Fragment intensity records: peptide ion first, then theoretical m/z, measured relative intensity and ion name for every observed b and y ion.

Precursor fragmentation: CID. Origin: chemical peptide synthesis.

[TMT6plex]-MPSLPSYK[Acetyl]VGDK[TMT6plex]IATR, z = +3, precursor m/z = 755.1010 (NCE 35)
230.648 15 y4^2
347.204 2 y3
361.211 25 b1
409.276 50 y5^2
458.263 2 b2
460.288 3 y4
466.790 2 y6^2
495.301 2 y7^2
544.835 3 y8^2
545.295 7 b3
588.320 3 b8^2
629.888 4 y9^2
658.380 17 b4
711.419 6 y10^2
723.879 2 b11^2
803.462 30 y12^2
817.546 17 y5
842.464 5 b6
860.004 5 y13^2
902.508 9 b12^2
903.520 9 y14^2
932.573 3 y6
952.046 100 y15^2
959.050 9 b13^2
989.594 18 y7
994.568 7 b14^2
1005.528 4 b7
1045.092 16 b15^2
1088.662 10 y8
1175.633 4 b8
1258.768 4 y9
1274.702 2 b9
1421.831 1 y10
1446.750 14 b11
1508.863 1 y11
1605.916 6 y12

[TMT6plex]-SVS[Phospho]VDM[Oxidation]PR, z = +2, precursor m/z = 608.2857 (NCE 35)
175.119 6 y1
272.172 36 y2
317.202 6 b1
400.654 3 y6^2
416.271 12 b2
419.207 100 y3
450.188 3 y7^2
534.234 24 y4
583.269 22 b3
633.302 49 y5
682.337 3 b4
797.364 74 b5
800.301 8 y6
899.369 3 y7
944.400 33 b6
1041.453 6 b7

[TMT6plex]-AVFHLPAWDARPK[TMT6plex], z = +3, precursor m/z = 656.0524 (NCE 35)
237.168 2 y2^2
301.207 11 b1
315.218 2 y3^2
342.705 9 b4^2
350.737 100 y4^2
376.276 7 y1
399.247 6 b5^2
400.276 17 b2
408.250 1 y5^2
447.774 1 b6^2
473.328 32 y2
483.292 4 b7^2
501.290 2 y6^2
536.809 1 y7^2
547.344 25 b3
576.332 4 b8^2
585.335 60 y8^2
629.430 1 y3
633.845 4 b9^2
641.877 11 y9^2
669.364 2 b10^2
684.403 27 b4
700.467 12 y4
710.407 11 y10^2
747.414 12 b11^2
783.941 22 y11^2
795.941 1 b12^2
797.487 31 b5
815.494 4 y5
833.475 14 y12^2
965.577 1 b7
1001.573 3 y6
1072.610 2 y7
1151.656 1 b8
1169.663 27 y8
1266.683 20 b9
1282.747 3 y9

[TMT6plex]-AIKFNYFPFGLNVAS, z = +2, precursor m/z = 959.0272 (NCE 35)
542.386 4 b3
557.318 2 b7^2
560.304 2 y6
689.455 4 b4
707.372 6 y7
764.432 6 b11^2
803.498 10 b5
804.425 43 y8
808.927 4 y14^2
821.453 18 b12^2
870.987 100 b13^2
906.506 33 b14^2
966.561 12 b6
1113.629 59 b7
1114.557 25 y10
1228.600 2 y11
1357.751 10 b9
1527.856 4 b11

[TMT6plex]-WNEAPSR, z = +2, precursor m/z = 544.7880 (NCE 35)
175.119 20 y1
262.151 1 y2
359.204 11 y3
416.250 17 b1
430.241 99 y4
530.292 25 b2
559.283 13 y5
659.335 100 b3
673.326 22 y6
730.372 66 b4
914.457 21 b6

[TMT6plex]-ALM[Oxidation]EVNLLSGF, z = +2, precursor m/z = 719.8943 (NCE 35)
310.140 33 y3
423.224 26 y4
536.308 11 y5
561.327 4 b3
650.351 22 y6
690.369 7 b4
789.438 41 b5
903.481 33 b6
1016.565 78 b7
1129.649 100 b8